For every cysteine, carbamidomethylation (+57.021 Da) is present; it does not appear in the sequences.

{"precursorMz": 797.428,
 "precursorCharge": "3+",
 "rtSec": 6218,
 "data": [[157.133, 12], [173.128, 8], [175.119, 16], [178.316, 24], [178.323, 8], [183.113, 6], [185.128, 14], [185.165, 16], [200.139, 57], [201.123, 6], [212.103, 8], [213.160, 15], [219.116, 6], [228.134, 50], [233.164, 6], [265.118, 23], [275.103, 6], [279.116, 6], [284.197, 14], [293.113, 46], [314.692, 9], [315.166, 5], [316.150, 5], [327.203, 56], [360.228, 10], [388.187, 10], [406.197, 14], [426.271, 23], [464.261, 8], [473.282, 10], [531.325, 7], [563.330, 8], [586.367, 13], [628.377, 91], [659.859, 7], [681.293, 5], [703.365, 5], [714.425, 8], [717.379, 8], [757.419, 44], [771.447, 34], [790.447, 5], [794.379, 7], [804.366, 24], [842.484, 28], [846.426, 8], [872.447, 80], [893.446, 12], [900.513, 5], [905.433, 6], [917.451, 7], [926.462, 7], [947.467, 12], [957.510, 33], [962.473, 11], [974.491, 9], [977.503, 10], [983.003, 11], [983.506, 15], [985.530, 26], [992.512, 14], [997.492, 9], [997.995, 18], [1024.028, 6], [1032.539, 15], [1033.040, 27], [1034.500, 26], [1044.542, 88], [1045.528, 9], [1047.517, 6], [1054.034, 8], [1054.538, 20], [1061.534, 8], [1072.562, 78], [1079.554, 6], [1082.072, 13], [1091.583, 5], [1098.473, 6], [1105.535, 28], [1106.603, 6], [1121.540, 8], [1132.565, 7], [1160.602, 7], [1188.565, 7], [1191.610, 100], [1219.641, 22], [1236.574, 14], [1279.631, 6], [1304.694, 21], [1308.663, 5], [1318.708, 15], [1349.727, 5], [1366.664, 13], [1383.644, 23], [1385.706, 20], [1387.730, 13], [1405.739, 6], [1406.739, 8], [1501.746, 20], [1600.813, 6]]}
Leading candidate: NLVVIGGHVTDNVSIDEPSGVIR [almost certain, 99%]
Theoretical neutral mass: 2389.2601 Da
Bond coverage: 14 of 22
Measured neutral mass: 2389.262 Da
Residues the ladder does not order: N1-L2, G6-H8, T10-N12, S19-I22
Annotated peaks: 173.128 = int VT-CO, 175.119 = y1, 183.113 = int VT-H2O, 185.165 = int LV-CO, 200.139 = a2, 201.123 = int VT, 213.160 = int LV, 228.134 = b2, 314.692 = y6++, 316.150 = int VTD, 327.203 = b3, 426.271 = b4, 531.325 = y5, 628.377 = y6, 659.859 = b13++, 757.419 = y7, 872.447 = y8, 917.451 = y18-H2O++, 926.462 = y18++, 974.491 = y19-NH3++, 983.003 = y19++, 983.506 = y19++ iso1, 985.530 = y9, 1024.028 = y20-NH3++, 1032.539 = y20++, 1033.040 = y20++ iso1, 1072.562 = y10, 1082.072 = y21++, 1219.641 = b12, 1318.708 = b13, 1387.730 = b14-H2O, 1405.739 = b14, 1406.739 = b14 iso1, 1501.746 = y14, 1600.813 = y15

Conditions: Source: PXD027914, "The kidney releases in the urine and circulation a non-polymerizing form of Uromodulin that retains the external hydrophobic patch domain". Conditions of this sample: organism: Homo sapiens; method: Orbitrap Fusion Lumos, trypsin digest, EThcD. Protease used: trypsin. For these spectra the fragmentation method was HCD.